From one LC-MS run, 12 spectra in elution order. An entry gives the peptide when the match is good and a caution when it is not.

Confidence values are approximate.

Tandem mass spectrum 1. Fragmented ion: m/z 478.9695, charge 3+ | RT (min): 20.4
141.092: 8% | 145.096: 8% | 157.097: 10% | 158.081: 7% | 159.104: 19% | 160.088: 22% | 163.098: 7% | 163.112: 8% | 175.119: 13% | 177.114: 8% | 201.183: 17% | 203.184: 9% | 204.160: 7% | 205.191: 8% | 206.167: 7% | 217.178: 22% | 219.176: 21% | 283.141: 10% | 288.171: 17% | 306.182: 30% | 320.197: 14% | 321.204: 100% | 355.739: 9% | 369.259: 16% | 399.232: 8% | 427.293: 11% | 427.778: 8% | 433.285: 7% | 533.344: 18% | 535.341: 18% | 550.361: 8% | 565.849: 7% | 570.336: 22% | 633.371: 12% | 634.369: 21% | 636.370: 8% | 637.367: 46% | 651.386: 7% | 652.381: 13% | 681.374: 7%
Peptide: [+304.2054]-K[+304.2054]QPGQLR (highly likely)
Formula: C49[13C]14H111N19[15N]2O16
Theoretical neutral mass: 1433.8928 Da
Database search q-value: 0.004
Neutral mass: 1433.887 Da
Annotation: 175.119 y1, 570.336 y5, 369.259 b1^2, 433.285 b2^2, 399.232 y3-17, 681.374 y6-17, 565.849 b5-17^2

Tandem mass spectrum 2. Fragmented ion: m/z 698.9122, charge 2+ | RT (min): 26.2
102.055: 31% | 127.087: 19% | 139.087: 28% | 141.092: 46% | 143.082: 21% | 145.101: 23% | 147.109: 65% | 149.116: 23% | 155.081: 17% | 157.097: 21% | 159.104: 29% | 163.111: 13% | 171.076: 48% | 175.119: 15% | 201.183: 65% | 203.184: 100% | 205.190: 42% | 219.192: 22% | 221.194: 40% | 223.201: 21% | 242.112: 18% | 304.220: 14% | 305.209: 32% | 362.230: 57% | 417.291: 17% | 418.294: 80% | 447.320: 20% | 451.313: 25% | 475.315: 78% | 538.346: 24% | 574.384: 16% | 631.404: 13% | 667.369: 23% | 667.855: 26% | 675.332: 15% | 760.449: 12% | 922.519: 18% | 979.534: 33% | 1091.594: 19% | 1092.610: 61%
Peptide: [+304.2054]-LGPSAESK[+304.2054] (highly likely)
Formula: C47[13C]14H105N15[15N]2O19
Theoretical neutral mass: 1395.8183 Da
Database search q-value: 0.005
Neutral mass: 1395.810 Da
Annotation: 451.313 y1, 538.346 y2, 922.519 y6, 979.534 y7, 418.294 b1, 475.315 b2, 447.320 a2, 242.112 internal GPS, 102.055 Imm-E, 305.209 tag ion

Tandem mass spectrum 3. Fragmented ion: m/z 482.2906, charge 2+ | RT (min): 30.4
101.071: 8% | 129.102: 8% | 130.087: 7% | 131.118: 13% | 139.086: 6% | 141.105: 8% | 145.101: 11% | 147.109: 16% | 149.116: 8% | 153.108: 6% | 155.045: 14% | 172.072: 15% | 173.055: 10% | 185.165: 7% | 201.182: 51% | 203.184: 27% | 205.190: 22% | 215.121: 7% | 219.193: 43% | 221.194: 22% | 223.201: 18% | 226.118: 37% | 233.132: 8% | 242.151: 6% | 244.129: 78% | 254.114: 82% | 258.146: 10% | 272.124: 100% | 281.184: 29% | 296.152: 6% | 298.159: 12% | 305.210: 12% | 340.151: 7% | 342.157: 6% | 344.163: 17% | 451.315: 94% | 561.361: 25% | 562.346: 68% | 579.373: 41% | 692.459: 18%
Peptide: [+42.0106]-AASLAGK[+304.2054] (highly likely)
Formula: C35[13C]7H74N11[15N]O13
Theoretical neutral mass: 962.5704 Da
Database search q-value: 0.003
Neutral mass: 962.567 Da
Annotation: 451.315 y1, 579.373 y3, 692.459 y4, 272.124 b3, 562.346 y3-17, 254.114 b3-18, 244.129 a3, 242.151 internal LAG, 305.210 tag ion

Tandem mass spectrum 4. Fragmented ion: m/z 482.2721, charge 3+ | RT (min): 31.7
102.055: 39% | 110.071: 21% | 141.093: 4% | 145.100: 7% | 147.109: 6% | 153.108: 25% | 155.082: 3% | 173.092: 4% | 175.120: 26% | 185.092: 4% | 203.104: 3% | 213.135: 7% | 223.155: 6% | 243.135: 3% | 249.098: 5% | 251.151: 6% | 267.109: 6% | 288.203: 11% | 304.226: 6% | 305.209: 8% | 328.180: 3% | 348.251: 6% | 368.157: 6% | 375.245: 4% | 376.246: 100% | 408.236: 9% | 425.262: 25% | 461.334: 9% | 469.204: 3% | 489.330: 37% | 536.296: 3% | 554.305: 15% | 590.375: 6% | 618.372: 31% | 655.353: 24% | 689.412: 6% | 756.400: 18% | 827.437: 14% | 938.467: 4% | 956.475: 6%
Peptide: [+304.2054]-ALEATTEHIR (almost certain)
Formula: C55[13C]7H105N18[15N]O20
Theoretical neutral mass: 1443.7988 Da
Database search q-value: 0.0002
Neutral mass: 1443.794 Da
Annotation: 175.120 y1, 288.203 y2, 425.262 y3, 213.135 y3^2, 554.305 y4, 655.353 y5, 328.180 y5^2, 756.400 y6, 827.437 y7, 956.475 y8, 376.246 b1, 489.330 b2, 618.372 b3, 689.412 b4, 408.236 y3-17, 536.296 y4-18, 938.467 y8-18, 348.251 a1, 461.334 a2, 590.375 a3, 155.082 internal AT-18, 173.092 internal AT, 185.092 internal TT-18, 203.104 internal TT, 223.155 internal HI-28, 243.135 internal LE, 249.098 internal EH-18, 251.151 internal HI, 267.109 internal EH, 368.157 internal TEH, 469.204 internal TTEH, 102.055 Imm-E, 110.071 Imm-H

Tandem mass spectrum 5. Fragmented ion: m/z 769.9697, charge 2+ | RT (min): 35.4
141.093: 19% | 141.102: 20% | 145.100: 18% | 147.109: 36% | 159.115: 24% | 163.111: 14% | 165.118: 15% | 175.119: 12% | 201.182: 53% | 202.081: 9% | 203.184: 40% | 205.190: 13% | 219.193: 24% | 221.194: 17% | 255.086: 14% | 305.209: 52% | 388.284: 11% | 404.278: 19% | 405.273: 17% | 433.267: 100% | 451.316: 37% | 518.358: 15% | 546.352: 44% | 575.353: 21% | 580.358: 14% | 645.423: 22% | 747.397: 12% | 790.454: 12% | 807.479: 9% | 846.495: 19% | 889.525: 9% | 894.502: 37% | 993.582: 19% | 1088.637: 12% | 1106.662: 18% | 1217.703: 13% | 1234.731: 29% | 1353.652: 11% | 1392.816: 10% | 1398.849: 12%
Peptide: [+304.2054]-QIVSNLEK[+304.2054] (about even); alternatively [+304.2054]-QLVSNLEK[+304.2054] (about even)
Neutral mass: 1537.925 Da
Annotation under the best match: 451.316 y1, 580.358 y2, 807.479 y4, 894.502 y5, 993.582 y6, 1106.662 y7, 433.267 b1, 546.352 b2, 645.423 b3, 846.495 b5, 1088.637 b7, 790.454 y4-17, 405.273 a1, 518.358 a2, 202.081 internal SN, 305.209 tag ion

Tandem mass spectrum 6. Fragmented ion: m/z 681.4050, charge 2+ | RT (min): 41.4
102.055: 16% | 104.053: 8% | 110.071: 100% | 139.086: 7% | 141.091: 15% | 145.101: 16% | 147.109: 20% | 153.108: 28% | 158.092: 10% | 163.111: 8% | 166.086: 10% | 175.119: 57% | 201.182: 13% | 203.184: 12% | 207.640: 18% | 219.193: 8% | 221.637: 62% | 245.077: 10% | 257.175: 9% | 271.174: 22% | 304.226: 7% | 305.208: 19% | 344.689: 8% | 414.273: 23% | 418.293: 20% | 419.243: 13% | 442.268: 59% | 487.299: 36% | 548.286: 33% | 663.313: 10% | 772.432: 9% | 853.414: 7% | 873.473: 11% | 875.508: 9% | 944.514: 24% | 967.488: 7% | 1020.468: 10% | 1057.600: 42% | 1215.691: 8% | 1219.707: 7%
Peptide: [+304.2054]-LATGLDVNVR (almost certain)
Formula: C52[13C]7H104N17[15N]O18
Theoretical neutral mass: 1360.7981 Da
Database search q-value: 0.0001
Neutral mass: 1360.795 Da
Annotation: 175.119 y1, 487.299 y4, 772.432 y7, 873.473 y8, 944.514 y9, 418.293 b1, 875.508 b6, 158.092 y1-17

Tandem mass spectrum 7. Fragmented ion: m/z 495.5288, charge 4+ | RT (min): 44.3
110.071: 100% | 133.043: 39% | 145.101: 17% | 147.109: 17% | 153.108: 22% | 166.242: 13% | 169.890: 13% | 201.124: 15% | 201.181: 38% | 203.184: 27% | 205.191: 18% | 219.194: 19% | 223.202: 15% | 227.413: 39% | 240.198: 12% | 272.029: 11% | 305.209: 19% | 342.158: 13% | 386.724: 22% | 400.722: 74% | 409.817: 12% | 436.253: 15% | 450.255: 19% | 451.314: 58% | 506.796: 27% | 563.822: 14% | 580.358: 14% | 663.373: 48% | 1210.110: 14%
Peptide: [+304.2054]-MLNHVLNIC[+57.0215]EK[+304.2054] (almost certain)
Formula: C72[13C]14H147N23[15N]2O23S2
Theoretical neutral mass: 1978.0953 Da
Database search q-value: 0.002
Neutral mass: 1978.086 Da
Annotation: 451.314 y1, 580.358 y2, 436.253 b1, 663.373 b3, 400.722 b4^2, 450.255 b5^2, 506.796 b6^2, 563.822 b7^2, 110.071 Imm-H, 133.043 Imm-C(cam), 305.209 tag ion

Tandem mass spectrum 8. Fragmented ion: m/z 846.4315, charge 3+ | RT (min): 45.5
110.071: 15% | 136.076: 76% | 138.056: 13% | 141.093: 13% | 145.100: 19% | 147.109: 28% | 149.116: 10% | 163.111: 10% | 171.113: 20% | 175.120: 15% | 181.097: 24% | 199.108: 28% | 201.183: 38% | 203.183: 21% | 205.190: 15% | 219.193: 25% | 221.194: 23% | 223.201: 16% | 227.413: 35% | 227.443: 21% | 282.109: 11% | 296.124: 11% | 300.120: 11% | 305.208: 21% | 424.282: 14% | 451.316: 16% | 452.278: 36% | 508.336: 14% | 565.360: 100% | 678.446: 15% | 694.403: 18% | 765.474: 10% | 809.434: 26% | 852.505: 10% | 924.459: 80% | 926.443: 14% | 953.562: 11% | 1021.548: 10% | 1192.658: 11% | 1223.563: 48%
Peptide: [+304.2054]-FLEDDPSDPTYTSSLGGK[+304.2054] (almost certain)
Formula: C98[13C]14H173N25[15N]2O39
Theoretical neutral mass: 2536.2794 Da
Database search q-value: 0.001
Neutral mass: 2536.273 Da
Annotation: 451.316 y1, 508.336 y2, 678.446 y4, 765.474 y5, 852.505 y6, 953.562 y7, 452.278 b1, 565.360 b2, 694.403 b3, 809.434 b4, 924.459 b5, 1223.563 b8, 424.282 a1, 171.113 internal LG, 181.097 internal PT-18, 199.108 internal PT, 282.109 internal DPS-18, 300.120 internal DPS, 136.076 Imm-Y

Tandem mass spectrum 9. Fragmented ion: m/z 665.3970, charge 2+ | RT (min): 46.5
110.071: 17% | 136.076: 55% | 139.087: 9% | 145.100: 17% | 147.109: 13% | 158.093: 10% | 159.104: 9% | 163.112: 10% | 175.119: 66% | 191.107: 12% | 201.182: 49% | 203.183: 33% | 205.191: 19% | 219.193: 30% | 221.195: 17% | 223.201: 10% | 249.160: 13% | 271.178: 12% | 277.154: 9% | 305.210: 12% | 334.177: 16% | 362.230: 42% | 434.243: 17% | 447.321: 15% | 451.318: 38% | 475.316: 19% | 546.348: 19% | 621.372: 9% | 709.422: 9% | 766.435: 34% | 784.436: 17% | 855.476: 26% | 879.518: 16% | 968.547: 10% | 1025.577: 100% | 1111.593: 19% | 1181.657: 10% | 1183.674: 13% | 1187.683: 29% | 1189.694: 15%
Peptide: [+304.2054]-GLAYGLYLR (almost certain)
Formula: C56[13C]7H100N15[15N]O15
Theoretical neutral mass: 1328.7759 Da
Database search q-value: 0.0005
Neutral mass: 1328.779 Da
Annotation: 175.119 y1, 621.372 y5, 784.436 y6, 855.476 y7, 968.547 y8, 362.230 b1, 475.316 b2, 546.348 b3, 709.422 b4, 766.435 b5, 879.518 b6, 158.093 y1-17, 271.178 y2-17, 434.243 y3-17, 447.321 a2, 249.160 internal LY-28, 277.154 internal LY, 334.177 internal YGL, 136.076 Imm-Y, 305.210 tag ion

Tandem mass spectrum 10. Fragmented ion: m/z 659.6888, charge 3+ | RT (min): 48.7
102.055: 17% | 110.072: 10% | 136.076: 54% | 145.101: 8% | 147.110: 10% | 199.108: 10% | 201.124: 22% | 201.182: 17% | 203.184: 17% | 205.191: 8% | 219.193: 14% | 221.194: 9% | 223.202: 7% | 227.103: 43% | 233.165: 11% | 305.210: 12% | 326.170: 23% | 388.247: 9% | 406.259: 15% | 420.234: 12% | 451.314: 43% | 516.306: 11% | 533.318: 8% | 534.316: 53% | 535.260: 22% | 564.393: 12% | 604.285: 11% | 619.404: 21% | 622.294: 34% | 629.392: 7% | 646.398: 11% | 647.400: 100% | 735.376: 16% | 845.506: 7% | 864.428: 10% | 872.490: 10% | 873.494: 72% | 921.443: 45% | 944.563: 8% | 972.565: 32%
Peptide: [+304.2054]-DDSIEGIYDTLK[+304.2054] (almost certain)
Formula: C73[13C]14H141N19[15N]2O30
Theoretical neutral mass: 1976.0564 Da
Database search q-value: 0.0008
Neutral mass: 1976.045 Da
Annotation: 451.314 y1, 564.393 y2, 420.234 b1, 535.260 b2, 622.294 b3, 735.376 b4, 864.428 b5, 921.443 b6, 604.285 b3-18, 102.055 Imm-E, 136.076 Imm-Y, 305.210 tag ion

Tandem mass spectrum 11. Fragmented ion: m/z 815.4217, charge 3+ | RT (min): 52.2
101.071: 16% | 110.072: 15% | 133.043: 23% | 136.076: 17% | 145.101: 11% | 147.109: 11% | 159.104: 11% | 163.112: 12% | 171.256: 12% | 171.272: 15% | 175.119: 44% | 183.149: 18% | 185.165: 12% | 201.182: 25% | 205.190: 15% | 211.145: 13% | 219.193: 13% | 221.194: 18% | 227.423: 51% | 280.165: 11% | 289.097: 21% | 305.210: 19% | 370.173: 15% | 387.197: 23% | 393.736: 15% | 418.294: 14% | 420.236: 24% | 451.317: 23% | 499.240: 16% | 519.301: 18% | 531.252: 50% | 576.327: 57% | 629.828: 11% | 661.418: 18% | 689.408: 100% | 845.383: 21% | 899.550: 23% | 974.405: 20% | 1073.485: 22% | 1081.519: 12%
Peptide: [+304.2054]-DVGLPLC[+57.0215]QALVEAQDGSPDR (highly likely)
Formula: C96[13C]7H170N29[15N]O36S
Theoretical neutral mass: 2443.2320 Da
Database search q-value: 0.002
Neutral mass: 2443.243 Da
Annotation: 175.119 y1, 387.197 y3, 531.252 y5, 845.383 y8, 974.405 y9, 1073.485 y10, 420.236 b1, 519.301 b2, 576.327 b3, 689.408 b4, 899.550 b6, 370.173 y3-17, 661.418 a4, 183.149 internal LP-28, 211.145 internal LP, 289.097 internal C[+57.0215]Q, 101.071 Imm-Q, 133.043 Imm-C(cam), 305.210 tag ion

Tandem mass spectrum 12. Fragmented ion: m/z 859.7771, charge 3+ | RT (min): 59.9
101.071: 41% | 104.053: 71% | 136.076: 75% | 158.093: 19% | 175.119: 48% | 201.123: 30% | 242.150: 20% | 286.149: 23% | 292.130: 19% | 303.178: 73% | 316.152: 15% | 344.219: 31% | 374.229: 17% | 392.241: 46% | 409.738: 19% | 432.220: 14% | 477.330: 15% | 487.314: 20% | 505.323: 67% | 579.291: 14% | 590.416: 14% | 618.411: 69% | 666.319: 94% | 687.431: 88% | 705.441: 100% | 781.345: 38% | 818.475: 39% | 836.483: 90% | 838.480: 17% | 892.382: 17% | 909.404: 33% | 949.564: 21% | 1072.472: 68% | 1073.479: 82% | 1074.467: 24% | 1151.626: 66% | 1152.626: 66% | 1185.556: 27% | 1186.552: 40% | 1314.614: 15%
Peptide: [+304.2054]-SLLSMLSDLQIYQDSFEQR (almost certain)
Formula: C106[13C]7H181N28[15N]O37S
Theoretical neutral mass: 2576.3099 Da
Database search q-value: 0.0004
Neutral mass: 2576.309 Da
Annotation: 175.119 y1, 303.178 y2, 432.220 y3, 579.291 y4, 666.319 y5, 781.345 y6, 909.404 y7, 1072.472 y8, 1185.556 y9, 392.241 b1, 505.323 b2, 618.411 b3, 705.441 b4, 836.483 b5, 949.564 b6, 1151.626 b8, 158.093 y1-17, 286.149 y2-17, 892.382 y7-17, 487.314 b2-18, 687.431 b4-18, 818.475 b5-18, 477.330 a2, 590.416 a3, 201.123 internal LS, 242.150 internal LQ, 292.130 internal YQ, 316.152 internal LSD, 101.071 Imm-Q, 104.053 Imm-M, 136.076 Imm-Y, 1073.479 y8 M+1, 1152.626 b8 M+1

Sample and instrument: Sample species: Capra hircus. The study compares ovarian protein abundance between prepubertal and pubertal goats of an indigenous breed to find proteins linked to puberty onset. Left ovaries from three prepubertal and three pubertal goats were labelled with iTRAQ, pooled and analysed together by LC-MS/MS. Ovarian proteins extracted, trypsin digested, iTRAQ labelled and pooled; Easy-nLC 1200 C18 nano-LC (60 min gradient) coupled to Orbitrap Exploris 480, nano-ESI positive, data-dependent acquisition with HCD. Recorded for this sample: strain: Anhui white goat; material: ovary; itraq mix: prepubertal and pubertal ovaries. Proteins were proteolysed with trypsin.